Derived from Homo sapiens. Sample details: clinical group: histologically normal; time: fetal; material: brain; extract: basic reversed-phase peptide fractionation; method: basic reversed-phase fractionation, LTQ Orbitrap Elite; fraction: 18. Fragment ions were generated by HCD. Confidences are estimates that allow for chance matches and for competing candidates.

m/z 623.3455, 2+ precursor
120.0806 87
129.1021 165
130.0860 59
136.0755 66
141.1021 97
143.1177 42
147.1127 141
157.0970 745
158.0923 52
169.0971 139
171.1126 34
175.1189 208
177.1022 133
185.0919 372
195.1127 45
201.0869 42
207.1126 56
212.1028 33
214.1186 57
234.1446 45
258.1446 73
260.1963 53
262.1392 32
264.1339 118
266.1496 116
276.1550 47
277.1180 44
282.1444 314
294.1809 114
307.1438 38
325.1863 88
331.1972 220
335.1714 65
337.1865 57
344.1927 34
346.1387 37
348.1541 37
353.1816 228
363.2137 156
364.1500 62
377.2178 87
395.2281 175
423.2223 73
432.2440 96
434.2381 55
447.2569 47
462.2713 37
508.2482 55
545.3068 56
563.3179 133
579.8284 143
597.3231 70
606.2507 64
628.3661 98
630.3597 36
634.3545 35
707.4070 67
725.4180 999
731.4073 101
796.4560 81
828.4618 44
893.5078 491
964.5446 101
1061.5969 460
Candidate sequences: {"SPPAPAPPVTPSK": "99%"}
Mods: none
Elemental formula: C57H92N14O17
Mass error: -0.0 ppm
Intensity explained: 77%
Bond coverage: 11 of 12
Taxon: Homo sapiens
Residues whose order the peaks leave open: P8-V9
Assigned peaks:
* 129.1021 = y1-H2O
* 130.0860 = y1-NH3
* 141.1021 = PA-CO internal
* 147.1127 = y1
* 157.0970 = a2
* 169.0971 = PA internal
* 185.0919 = b2
* 195.1127 = PP internal
* 234.1446 = y2
* 264.1339 = b3-H2O
* 266.1496 = PPA internal
* 282.1444 = b3
* 294.1809 = PPV internal
* 325.1863 = a4
* 331.1972 = y3
* 335.1714 = b4-H2O
* 337.1865 = PAPA internal
* 353.1816 = b4
* 363.2137 = y7++
* 395.2281 = PPVT internal
* 432.2440 = y4
* 434.2381 = PPAPA internal
* 447.2569 = y9++
* 462.2713 = PAPPV internal
* 563.3179 = PAPPVT internal
* 579.8284 = y12++
* 628.3661 = y6
* 707.4070 = y7-H2O
* 725.4180 = y7
* 796.4560 = y8
* 893.5078 = y9
* 964.5446 = y10
* 1061.5969 = y11